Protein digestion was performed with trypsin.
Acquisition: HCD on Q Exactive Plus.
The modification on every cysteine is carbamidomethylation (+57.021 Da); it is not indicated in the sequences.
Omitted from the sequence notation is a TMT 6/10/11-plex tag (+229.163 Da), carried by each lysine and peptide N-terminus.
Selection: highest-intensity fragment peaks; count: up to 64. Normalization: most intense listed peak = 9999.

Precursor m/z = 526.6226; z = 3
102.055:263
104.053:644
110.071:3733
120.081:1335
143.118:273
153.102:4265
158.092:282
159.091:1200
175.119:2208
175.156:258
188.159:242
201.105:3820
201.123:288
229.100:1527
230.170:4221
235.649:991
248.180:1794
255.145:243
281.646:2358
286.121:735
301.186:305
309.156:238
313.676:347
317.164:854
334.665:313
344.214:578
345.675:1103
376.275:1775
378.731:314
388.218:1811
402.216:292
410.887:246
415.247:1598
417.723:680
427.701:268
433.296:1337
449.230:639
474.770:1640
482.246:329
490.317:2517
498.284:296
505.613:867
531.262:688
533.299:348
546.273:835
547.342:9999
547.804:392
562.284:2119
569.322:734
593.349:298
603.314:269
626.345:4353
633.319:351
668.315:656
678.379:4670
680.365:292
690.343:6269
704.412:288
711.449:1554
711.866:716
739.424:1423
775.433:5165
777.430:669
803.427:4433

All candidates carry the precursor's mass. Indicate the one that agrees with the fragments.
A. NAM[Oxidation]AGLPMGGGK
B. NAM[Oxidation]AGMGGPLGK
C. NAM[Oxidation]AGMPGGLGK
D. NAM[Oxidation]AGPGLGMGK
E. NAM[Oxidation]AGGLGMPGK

A (NAM[Oxidation]AGLPMGGGK). Series b and y, matched ions: 13 for A, 7 for B, 7 for C, 7 for D and 7 for E.

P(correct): 0.99
Annotation: 376.275 is y1 +K, 433.296 is y2 +G, 490.317 is y3 +G, 547.342 is y4 +G, 678.379 is y5 +M, 775.433 is y6 +P, 388.218 is y6(2+), 344.214 is b1 +N, 415.247 is b2 +A, 562.284 is b3 +M[Oxidation], 633.319 is b4 +A, 690.343 is b5 +G, 803.427 is b6 +L, 498.284 is b3-CH4SO, 569.322 is b4-CH4SO, 626.345 is b5-CH4SO, 739.424 is b6-CH4SO, 201.105 is internal-PM-CO, 229.100 is internal-PM, 286.121 is internal-PMG, 104.053 is immonium M, 230.170 is intact tag